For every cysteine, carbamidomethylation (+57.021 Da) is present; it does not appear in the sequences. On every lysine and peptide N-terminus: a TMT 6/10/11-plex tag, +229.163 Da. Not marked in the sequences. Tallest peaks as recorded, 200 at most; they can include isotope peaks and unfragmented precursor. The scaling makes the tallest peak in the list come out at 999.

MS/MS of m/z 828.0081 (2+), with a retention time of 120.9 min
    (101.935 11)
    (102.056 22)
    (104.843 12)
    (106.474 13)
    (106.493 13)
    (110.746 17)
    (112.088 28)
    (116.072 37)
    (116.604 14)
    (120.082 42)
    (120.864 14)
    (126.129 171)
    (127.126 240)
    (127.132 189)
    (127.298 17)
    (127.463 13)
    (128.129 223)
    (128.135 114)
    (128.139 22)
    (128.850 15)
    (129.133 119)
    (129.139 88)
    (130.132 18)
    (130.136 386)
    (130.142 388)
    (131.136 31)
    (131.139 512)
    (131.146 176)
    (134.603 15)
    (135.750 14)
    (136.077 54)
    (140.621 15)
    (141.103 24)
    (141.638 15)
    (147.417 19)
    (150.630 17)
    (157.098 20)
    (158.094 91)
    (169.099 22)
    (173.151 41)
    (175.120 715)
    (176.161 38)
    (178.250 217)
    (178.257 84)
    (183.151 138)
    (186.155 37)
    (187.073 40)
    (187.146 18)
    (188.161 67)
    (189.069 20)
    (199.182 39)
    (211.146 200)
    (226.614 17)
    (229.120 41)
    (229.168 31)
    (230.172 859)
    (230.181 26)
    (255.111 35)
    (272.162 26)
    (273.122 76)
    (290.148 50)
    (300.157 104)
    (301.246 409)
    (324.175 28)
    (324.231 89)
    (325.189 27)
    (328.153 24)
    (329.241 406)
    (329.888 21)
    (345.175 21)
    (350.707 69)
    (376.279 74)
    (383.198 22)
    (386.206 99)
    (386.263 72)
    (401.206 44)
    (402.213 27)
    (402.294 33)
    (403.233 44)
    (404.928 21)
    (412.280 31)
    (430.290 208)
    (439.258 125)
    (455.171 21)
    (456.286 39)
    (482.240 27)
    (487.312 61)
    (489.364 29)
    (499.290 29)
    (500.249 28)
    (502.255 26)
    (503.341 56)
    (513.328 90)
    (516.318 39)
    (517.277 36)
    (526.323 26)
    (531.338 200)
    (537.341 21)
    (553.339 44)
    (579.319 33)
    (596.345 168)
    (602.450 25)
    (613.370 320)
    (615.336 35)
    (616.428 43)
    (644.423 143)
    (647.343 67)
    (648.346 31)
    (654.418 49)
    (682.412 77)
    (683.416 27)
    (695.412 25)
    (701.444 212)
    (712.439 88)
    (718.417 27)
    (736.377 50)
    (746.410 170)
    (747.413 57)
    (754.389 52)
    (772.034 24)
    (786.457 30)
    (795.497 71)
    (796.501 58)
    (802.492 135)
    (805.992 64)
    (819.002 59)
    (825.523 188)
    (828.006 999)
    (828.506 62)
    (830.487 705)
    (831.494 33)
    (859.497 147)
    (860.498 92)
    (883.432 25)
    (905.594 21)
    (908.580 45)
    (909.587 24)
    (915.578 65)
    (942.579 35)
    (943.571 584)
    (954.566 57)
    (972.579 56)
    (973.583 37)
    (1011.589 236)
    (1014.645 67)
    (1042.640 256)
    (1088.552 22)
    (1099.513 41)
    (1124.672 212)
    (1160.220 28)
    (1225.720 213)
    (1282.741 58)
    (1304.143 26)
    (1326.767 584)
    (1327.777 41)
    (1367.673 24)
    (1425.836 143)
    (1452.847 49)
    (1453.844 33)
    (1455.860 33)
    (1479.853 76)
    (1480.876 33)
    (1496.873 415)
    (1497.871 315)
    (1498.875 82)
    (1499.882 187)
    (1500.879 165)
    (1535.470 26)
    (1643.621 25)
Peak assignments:
- 828.006: precursor(2+)
- 230.172: intact tag
- 175.120: y1
- 830.487: b6
- 943.571: b7
- 1326.767: y12
- 131.139: reporter ion
- 301.246: a1
- 329.241: b1
- 130.142: reporter ion
- 130.136: reporter ion
- 613.370: y5
- 1042.640: b8
- 127.126: reporter ion
- 1011.589: y9
- 128.129: reporter ion
- 1225.720: y11
- 701.444: b5
- 1124.672: y10
- 430.290: b2
- 211.146: PL internal
- 531.338: b3
- 127.132: reporter ion
- 825.523: y7
- 131.146: reporter ion
- 126.129: reporter ion
- 596.345: y5-17
- 644.423: b4
- 183.151: PL-28 internal
- 802.492: a6
- 439.258: ELVP internal
- 129.133: reporter ion
- 128.135: reporter ion
- 300.157: LGE internal
- 386.206: y3-17
- 158.094: y1-17
- 513.328: b3-18
- 324.231: PLL internal
- 712.439: y6
- 129.139: reporter ion
- 273.122: y2-17
- 1014.645: a8
- 915.578: a7
- 828.506: precursor(2+) isotope
- 819.002: precursor-18(2+)
- 954.566: y8
- 503.341: a3
- 290.148: y2
- 403.233: y3
- 401.206: TLGE internal
- 616.428: a4
- 1327.777: y12 isotope
- 229.120: LN[Deamidated] internal
- 187.073: GE internal
- 516.318: y4
- 831.494: b6 isotope
- 402.294: a2
- 412.280: b2-18
- 131.136: reporter ion
- 499.290: y4-17
- 112.088: Imm-R-17
- 272.162: TLG internal
- 695.412: y6-17
- 128.139: reporter ion
- 102.056: Imm-E
- 130.132: reporter ion
First choice: VTTLGELVPLLN[Deamidated]R
Assignment confidence: 99%
Mods: deamidation on N12
Molecular formula: C72[13C]4H132N17[15N]O22
Calculated monoisotopic mass: 1653.9868 Da
Precursor mass error: +9.0 ppm
Explained intensity: 71%
Protein match: CO-methylating acetyl-CoA synthase (Dhaf_2797, B8FXA2)
Residues: 73-85
Organism: Desulfitobacterium hafniense
Measured neutral mass: 1654.002 Da

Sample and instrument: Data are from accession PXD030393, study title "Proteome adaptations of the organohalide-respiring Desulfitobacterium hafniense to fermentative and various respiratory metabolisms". Species of origin: Desulfitobacterium hafniense DCB-2. Experimental condition: strain: DCB-2; material: cells; extract: OFF-Gel peptide fraction; fraction: 02. Proteins were cut into peptides with trypsin. Fragmentation was carried out by HCD, with Orbitrap Fusion Lumos as the instrument.